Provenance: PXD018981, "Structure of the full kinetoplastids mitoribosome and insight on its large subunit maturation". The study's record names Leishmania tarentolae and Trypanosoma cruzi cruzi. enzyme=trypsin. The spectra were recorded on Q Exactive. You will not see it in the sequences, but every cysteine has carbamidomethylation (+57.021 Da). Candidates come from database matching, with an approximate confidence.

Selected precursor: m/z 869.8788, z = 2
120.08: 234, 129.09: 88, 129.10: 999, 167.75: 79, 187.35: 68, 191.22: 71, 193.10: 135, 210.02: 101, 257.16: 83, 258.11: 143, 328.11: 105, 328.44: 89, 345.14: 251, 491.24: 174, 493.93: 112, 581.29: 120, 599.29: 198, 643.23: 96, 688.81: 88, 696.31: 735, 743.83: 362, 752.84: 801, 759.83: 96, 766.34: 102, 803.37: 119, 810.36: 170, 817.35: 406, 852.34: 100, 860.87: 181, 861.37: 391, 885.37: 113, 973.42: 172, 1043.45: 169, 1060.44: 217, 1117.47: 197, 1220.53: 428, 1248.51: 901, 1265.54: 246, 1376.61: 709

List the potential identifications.
GYFGRN[+0.9840]NYSGMKQES, 98%

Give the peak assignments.
1248.51 (b11); 752.84 (b13^2); 696.31 (b6); 1376.61 (b12); 817.35 (b14^2); 861.37 (precursor-NH3^2); 743.83 (b13-H2O^2); 345.14 (y3-H2O); 120.08 (immonium F); 1060.44 (b9); 1117.47 (b10); 860.87 (precursor-H2O^2); 491.24 (y4); 973.42 (b8); 810.36 (b7); 1043.45 (y9); 258.11 (QE internal); 193.10 (a2); 581.29 (b5); 766.34 (y7); 759.83 (y13^2); 688.81 (b12^2)

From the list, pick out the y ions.
y4, y7, y9 and y13.

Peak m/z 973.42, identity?
At m/z 973.42 the ion is b8, which denotes the first 8 residues (GYFGRNNY), charge 1+.

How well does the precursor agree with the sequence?
Computed m/z 869.8781, giving +0.8 ppm error.